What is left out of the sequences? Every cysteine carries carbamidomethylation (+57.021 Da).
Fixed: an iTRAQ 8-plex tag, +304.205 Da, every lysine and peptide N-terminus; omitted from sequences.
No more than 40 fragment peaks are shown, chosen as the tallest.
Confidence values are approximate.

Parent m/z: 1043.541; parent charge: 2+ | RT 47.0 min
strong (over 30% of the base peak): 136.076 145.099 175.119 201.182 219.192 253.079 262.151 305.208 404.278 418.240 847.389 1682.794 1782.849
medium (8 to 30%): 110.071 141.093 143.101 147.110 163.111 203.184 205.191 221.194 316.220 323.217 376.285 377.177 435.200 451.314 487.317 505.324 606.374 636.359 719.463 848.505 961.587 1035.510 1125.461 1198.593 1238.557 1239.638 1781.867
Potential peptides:
1. VTTLELYDLQNDDSR (confidence 99%)
Protein: Vitellogenin domain-containing protein (C7M84_007465, A0A423TC99)
Residues: 2499-2513
Precursor neutral mass: 2085.067 Da
Interpreted peaks:
imm(Y)	136.08
y1	175.12
y2	262.15
a1	376.29
y3	377.18
b1	404.28
b2-H2O	487.32
b2	505.32
b3	606.37
b4	719.46
y7	847.39
b5	848.51
b6	961.59
y9	1125.46
y10	1238.56
y14	1682.79

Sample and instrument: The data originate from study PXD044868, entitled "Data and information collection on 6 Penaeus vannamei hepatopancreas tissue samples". Sample origin: Penaeus vannamei. Conditions of this sample: material: hepatopancreas; treatment: white spot syndrome virus infection; time: 12 h post infection. Digestion protease: trypsin. Data acquired on Q Exactive HF.